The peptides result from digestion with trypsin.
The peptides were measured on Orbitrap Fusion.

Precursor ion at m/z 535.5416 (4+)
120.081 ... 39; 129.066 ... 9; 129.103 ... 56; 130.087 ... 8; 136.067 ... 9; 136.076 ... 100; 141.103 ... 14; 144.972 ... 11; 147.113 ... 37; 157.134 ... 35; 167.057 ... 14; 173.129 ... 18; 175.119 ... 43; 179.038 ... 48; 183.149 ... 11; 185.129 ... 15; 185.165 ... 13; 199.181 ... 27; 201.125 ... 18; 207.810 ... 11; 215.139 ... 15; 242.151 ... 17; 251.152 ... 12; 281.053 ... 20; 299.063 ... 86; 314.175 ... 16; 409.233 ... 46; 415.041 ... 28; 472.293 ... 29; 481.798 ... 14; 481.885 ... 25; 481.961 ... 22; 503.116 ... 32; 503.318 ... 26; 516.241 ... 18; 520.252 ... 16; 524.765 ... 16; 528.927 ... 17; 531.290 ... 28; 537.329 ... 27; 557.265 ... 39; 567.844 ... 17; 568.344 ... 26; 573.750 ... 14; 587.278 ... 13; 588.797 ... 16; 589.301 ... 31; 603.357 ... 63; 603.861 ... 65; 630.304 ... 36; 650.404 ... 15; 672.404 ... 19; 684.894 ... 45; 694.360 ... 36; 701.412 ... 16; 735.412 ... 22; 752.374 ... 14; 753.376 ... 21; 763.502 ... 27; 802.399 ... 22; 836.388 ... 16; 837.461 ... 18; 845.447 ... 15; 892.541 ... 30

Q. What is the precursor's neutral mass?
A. From (m/z − 1.00728) × 4 we get 2138.137 Da.

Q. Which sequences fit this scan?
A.
1) IAEENLTYAELELIKPHR | 99%

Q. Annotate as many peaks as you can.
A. imm(Y) 136.076 | a2 157.134 | y1 175.119 | b2 185.129 | b3 314.175 | y3 409.233 | y8²⁺ 503.318 | parent-NH3⁴⁺ 531.290 | y4 537.329 | b5 557.265 | y9²⁺ 567.844 | y10²⁺ 603.357 | y10²⁺ 13C 603.861 | y5 650.404 | y11²⁺ 684.894 | y12²⁺ 735.412 | b7-H2O 753.376 | y6 763.502 | y7 892.541

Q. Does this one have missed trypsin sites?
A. Zero missed sites.

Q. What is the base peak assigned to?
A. The annotation at m/z 136.076 is imm(Y), which stands for the immonium ion of tyrosine.

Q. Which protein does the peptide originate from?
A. V-set and transmembrane domain-containing protein 4 (VSTM4, Q8IW00), residues 282 to 299.

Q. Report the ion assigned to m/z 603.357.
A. The ion y10²⁺ accounts for m/z 603.357: the last 10 residues (AELELIKPHR), charge 2+.